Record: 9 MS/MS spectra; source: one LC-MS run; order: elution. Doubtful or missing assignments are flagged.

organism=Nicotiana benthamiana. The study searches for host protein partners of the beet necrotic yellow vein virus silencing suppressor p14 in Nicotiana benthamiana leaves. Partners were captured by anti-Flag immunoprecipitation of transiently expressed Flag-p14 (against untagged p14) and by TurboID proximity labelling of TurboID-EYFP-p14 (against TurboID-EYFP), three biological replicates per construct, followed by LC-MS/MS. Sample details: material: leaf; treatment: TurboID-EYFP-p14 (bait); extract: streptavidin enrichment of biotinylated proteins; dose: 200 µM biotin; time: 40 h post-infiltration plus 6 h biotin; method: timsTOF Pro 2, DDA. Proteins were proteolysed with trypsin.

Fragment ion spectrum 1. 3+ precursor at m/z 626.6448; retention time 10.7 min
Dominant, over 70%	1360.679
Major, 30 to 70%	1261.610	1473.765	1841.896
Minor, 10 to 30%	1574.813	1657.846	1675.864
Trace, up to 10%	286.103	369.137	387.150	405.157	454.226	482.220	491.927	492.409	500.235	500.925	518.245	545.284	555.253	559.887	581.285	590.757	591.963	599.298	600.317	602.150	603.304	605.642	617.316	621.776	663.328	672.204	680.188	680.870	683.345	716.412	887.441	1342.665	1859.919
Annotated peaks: 716.412 y6+, 545.284 y10++, 1261.610 y12+ +GD, 1360.679 y13+ +V, 1473.765 y14+ +I, 1574.813 y15+ +T, 1675.864 y16+ +T, 405.157 b4+, 518.245 b5+ +I, 617.316 b6+ +V, 1342.665 y13-H2O+, 1657.846 y16-H2O+, 286.103 b3-H2O+, 387.150 b4-H2O+, 500.235 b5-H2O+, 599.298 b6-H2O+
Match: DSTTIVGDGSTQEAVNKR
Confidence: 90%
Could also be: none found
Elemental formula: C75H128N24O32
Matched intensity: 78%
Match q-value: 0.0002

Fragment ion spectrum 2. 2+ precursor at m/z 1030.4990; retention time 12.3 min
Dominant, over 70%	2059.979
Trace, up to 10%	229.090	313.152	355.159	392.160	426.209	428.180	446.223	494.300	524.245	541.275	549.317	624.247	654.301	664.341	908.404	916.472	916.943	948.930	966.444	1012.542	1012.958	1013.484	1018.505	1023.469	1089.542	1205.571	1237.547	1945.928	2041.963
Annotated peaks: 549.317 y5+, 664.341 y6+ +D, 1018.505 y9+ +PQE, 1089.542 y10+ +A, 1945.928 y18+, 229.090 b2+ +NN, 541.275 b5+ +SKP, 426.209 b4-H2O+, 524.245 b5-NH3+, 948.930 b18-NH3++, 2059.979 parent+
Match: NNSKPLSDDAPQEDLTSTK
Confidence: 90%
Could also be: none found
Elemental formula: C84H138N24O36
Matched intensity: 79%
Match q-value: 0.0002

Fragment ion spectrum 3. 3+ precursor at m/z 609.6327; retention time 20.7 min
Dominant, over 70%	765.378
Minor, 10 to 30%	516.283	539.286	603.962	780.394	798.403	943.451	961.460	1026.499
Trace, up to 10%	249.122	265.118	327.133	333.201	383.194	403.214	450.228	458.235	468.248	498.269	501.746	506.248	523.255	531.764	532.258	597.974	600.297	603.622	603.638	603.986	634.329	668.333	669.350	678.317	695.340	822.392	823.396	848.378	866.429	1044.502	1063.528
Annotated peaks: 539.286 y4+, 668.333 y5+ +E, 765.378 y6+ +P, 383.194 y6++, 866.429 y7+ +T, 798.403 b6+, 961.460 b7+ +Y, 531.764 b8++ +T, 506.248 y8-H2O++, 695.340 y11-NH3++, 516.283 b4-H2O+, 780.394 b6-H2O+, 943.451 b7-H2O+, 1044.502 b8-H2O+, 523.255 b8-NH3++, 265.118 a2+, 603.622 parent-H2O+++, 603.962 parent-NH3+++, 327.133 internal YY
Match: EYKLTYYTPEYQTK
Confidence: 90%
Could also be: none found
Elemental formula: C86H123N17O27
Matched intensity: 70%
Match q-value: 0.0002

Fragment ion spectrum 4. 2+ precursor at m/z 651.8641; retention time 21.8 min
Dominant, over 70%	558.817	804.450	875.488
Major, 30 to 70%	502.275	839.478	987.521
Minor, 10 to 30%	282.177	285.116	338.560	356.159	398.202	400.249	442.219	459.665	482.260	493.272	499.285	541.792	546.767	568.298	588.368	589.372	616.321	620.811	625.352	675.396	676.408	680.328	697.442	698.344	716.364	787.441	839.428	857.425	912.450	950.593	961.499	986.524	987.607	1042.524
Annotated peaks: 588.368 y6+, 675.396 y7+ +S, 804.450 y8+ +E, 875.488 y9+ +A, 502.275 y10++ +Q, 558.817 y11++ +L, 499.285 b5+, 986.524 y10-NH3+, 493.272 y10-H2O++, 282.177 b3-H2O+, 482.260 b5-NH3+, 698.344 b7-NH3+, 912.450 b10-H2O+
Match: SVLQAESGGTILK
Confidence: 99%
Could also be: none found
Elemental formula: C56H99N15O20
Matched intensity: 47%
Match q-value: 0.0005

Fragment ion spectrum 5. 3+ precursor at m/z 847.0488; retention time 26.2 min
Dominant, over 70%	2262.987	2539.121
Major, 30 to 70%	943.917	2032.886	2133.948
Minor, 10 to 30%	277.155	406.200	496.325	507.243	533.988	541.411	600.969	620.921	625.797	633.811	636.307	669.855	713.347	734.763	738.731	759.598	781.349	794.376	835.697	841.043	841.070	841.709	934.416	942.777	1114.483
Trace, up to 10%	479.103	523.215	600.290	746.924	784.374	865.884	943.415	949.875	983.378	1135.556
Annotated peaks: 943.415 y17++, 2032.886 y18+ +F, 2133.948 y19+ +T, 2262.987 y20+ +E, 277.155 b2+ +YL, 406.200 b3+ +E, 507.243 b4+ +T, 934.416 y17-H2O++, 636.307 b5-H2O+, 794.376 b7-H2O+, 841.043 parent-H2O+++, 2539.121 parent+
Match: YLETFSAEDAYTMNEAKEEAAR
Confidence: 60%
Could also be: none found

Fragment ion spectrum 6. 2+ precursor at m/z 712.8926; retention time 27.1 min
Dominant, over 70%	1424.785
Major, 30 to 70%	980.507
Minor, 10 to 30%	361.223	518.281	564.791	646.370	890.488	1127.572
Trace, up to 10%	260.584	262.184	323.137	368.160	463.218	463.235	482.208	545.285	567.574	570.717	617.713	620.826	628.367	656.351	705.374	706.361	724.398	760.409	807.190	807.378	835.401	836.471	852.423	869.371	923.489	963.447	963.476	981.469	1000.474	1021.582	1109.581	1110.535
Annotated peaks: 518.281 y4+, 646.370 y5+ +K, 760.409 y6+ +N, 923.489 y7+ +Y, 980.507 y8+ +G, 1127.572 y9+ +F, 620.826 y10++ +I, 656.351 y11++ +A, 628.367 y5-H2O+, 963.476 y8-NH3+, 1109.581 y9-H2O+, 1110.535 y9-NH3+, 890.488 b8-NH3+, 1424.785 parent+, 368.160 internal FGY
Match: LAIFGYNKLEEK
Confidence: 99%
Could also be: none found
Elemental formula: C67H105N15O19
Matched intensity: 62%
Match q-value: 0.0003

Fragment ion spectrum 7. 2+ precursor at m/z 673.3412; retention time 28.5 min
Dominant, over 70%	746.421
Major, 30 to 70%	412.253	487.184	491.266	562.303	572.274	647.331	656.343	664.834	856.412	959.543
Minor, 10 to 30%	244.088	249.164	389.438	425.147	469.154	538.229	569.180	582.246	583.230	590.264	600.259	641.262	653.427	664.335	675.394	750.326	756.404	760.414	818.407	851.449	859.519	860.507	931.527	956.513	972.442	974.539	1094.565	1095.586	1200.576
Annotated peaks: 491.266 y4+, 562.303 y5+ +A, 675.394 y6+ +L, 746.421 y7+ +A, 859.519 y8+ +L, 244.088 b2+ +EN, 487.184 b4+ +EN, 600.259 b5+ +L, 956.513 y9-NH3+, 582.246 b5-H2O+, 583.230 b5-NH3+, 572.274 a5+, 664.335 parent-H2O++, 664.834 parent-NH3++
Match: ENENLALAWASK
Confidence: 99%
Could also be: none found
Elemental formula: C59H92N16O20
Matched intensity: 44%
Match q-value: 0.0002

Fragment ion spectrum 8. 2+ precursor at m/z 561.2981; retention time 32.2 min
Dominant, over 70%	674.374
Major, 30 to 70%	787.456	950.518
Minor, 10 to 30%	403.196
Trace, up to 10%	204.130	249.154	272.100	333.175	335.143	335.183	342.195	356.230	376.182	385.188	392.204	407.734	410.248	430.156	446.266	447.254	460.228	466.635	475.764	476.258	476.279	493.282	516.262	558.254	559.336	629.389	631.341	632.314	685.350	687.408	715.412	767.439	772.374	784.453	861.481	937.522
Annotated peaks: 333.175 y3+ +EGK, 446.266 y4+ +L, 559.336 y5+ +L, 674.374 y6+ +D, 787.456 y7+ +I, 950.518 y8+ +Y, 475.764 y8++, 772.374 b7-NH3+
Match: GNYIDLLEGK
Confidence: 99%
Could also be: none found
Elemental formula: C50H80N12O17
Matched intensity: 52%
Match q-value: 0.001

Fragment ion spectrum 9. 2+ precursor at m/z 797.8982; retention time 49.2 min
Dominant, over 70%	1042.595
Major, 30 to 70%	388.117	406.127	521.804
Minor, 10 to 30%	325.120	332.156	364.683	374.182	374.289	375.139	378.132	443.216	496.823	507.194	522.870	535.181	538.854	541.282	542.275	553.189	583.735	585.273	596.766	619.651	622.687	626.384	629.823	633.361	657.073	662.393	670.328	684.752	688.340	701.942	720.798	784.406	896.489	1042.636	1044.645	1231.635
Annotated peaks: 633.361 y5+, 1042.595 y9+, 521.804 y9++, 406.127 b3+ +[Acetyl]-M[Oxidation]ES, 553.189 b4+ +F, 388.117 b3-H2O+, 535.181 b4-H2O+, 378.132 a3+, 541.282 internal PVVNM
Match: [Acetyl]-M[Oxidation]ESFPVVNMELLK
Confidence: 90%
Could also be: none found
Elemental formula: C71H115N15O22S2
Matched intensity: 41%
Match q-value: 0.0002
From protein: aminocyclopropanecarboxylate oxidase (NbACO2b, A0A8J9SKY7)